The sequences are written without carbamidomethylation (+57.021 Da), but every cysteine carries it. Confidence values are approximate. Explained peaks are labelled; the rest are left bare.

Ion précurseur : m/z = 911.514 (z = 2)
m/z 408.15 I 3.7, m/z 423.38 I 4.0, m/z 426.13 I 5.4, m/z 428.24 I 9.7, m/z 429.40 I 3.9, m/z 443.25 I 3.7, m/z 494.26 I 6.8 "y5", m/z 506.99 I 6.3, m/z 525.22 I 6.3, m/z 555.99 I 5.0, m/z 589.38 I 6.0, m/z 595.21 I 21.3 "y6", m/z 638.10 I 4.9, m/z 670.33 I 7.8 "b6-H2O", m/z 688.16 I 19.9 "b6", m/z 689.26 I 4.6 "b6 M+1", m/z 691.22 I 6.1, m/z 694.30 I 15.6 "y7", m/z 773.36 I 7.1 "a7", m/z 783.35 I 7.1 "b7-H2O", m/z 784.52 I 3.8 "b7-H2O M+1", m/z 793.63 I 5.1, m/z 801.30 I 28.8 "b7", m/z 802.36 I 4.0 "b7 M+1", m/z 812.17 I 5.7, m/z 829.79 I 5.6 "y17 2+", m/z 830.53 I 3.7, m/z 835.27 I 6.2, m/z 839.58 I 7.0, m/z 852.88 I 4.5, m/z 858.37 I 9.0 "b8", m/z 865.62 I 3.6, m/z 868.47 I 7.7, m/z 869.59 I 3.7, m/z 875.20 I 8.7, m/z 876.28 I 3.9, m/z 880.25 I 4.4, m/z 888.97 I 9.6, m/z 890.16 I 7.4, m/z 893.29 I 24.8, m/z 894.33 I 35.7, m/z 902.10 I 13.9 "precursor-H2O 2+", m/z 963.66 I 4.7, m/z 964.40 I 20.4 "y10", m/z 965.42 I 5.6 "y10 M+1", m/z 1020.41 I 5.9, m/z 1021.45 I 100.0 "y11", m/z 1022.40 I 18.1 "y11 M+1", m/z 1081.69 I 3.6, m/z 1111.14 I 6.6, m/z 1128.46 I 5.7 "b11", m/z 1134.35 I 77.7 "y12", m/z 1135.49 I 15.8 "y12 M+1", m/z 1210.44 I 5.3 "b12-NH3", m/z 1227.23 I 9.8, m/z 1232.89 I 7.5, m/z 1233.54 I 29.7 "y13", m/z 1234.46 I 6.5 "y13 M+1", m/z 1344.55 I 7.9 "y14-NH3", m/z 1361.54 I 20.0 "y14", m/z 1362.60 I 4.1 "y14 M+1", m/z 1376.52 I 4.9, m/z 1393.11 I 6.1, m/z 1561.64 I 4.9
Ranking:
1) YPSLQVIGGNVVTAAQAK(+6)	confident
Elemental formula: C75[13C]6H134N22O25
Cleavages seen: 9 of 17
Protein: Inosine-5'-monophosphate dehydrogenase 2 (Impdh2, P24547)
Taxon: Mus musculus
Order taken from the database: P2-L4, G9-V11, A14-K18

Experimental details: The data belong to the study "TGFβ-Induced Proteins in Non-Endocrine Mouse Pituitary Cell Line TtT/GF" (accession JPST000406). Source species: Mus musculus. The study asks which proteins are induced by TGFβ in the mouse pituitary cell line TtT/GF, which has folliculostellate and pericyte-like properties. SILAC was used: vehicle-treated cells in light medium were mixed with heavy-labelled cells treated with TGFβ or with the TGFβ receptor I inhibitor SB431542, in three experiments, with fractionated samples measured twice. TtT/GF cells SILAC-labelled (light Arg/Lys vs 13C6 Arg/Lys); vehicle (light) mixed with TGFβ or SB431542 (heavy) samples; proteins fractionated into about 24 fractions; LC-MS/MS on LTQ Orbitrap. The sample: strain: TtT/GF; material: cultured cells; silac mix: vehicle (light) and SB431542 TGFβ receptor I inhibitor (heavy); fraction: fraction 20. Enzyme: trypsin. The measurements were made on LTQ Orbitrap. Fragment masses are of low resolution, good to about 0.5 m/z.